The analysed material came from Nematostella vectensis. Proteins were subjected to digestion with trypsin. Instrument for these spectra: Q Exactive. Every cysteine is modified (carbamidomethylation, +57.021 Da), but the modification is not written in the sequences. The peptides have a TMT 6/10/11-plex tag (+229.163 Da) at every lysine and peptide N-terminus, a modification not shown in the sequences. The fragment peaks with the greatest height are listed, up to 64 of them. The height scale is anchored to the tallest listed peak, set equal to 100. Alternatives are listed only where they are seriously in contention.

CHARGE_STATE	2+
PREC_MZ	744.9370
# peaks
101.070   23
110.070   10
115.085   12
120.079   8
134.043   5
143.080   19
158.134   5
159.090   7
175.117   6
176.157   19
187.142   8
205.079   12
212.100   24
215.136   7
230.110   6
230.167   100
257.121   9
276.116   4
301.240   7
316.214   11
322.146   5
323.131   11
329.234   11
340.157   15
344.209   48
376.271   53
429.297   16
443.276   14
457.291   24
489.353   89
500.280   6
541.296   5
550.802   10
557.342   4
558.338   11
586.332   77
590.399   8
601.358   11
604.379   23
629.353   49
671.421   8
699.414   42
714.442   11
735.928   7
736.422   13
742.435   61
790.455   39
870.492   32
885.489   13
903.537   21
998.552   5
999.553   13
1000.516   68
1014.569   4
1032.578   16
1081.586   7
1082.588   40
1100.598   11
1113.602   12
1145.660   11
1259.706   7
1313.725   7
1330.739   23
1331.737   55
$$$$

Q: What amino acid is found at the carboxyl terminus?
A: K = lysine.

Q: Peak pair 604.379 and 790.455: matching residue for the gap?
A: Measured gap 186.076 versus residue mass 186.079: a match to tryptophan (W).

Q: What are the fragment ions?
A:
y1+ +K 376.27
y2+ +I 489.35
y3+ +D 604.38
y4+ +W 790.46
y5+ +I 903.54
y6+ +E 1032.58
y7+ +L 1145.66
b1+ +N 344.21
b2+ +L 457.29
b3+ +E 586.33
b4+ +I 699.41
b5+ +W 885.49
b6+ +D 1000.52
b7+ +I 1113.60
y6-H2O+ 1014.57
a1+ 316.21
a2+ 429.30
a3+ 558.34
a4+ 671.42
p-H2O++ 735.93
p-NH3++ 736.42
imm W 159.09
cleaved tag 230.17

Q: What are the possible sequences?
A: NLEIWDIK
Est. probability: 90%

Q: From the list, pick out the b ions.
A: b1, b2, b3, b4, b5, b6 and b7.